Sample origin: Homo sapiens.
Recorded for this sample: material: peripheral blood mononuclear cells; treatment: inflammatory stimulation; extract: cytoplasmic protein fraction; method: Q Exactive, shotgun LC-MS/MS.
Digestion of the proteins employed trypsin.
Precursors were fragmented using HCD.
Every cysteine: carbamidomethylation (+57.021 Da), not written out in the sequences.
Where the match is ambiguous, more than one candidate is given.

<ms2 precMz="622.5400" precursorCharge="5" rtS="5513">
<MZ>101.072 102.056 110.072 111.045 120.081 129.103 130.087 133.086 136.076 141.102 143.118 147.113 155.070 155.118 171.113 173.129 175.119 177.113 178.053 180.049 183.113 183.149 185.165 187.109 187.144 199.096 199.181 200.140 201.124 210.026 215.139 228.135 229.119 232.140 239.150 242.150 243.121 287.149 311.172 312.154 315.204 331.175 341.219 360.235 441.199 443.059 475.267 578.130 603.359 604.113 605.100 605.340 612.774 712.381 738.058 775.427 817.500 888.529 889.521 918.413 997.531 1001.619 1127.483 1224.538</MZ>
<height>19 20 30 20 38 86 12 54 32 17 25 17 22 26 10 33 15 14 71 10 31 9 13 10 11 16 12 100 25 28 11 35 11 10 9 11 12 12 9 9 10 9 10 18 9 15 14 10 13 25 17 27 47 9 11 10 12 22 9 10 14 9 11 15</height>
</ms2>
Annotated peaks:
  200.14 a2
  129.10 y1-H2O
  228.14 b2
  110.07 imm(H)
  888.53 y8
  102.06 imm(E)
  101.07 imm(Q)
  360.24 y3
  147.11 y1
  475.27 y4
  603.36 y5
  130.09 y1-NH3
  817.50 y7
  775.43 y21^3
  1001.62 y9
Sequence: NIQSLEVIGKGTHCNQVEVIATLKDGRK picked at isotope +1
How sure: 0.90
Alternatives: none
Formula: C132H227N41O43S
Bond coverage: 9 of 27
Species: Homo sapiens
Residues whose order the peaks leave open: N1-I2, Q3-V7, I8-V19, T22-L23, G26-R27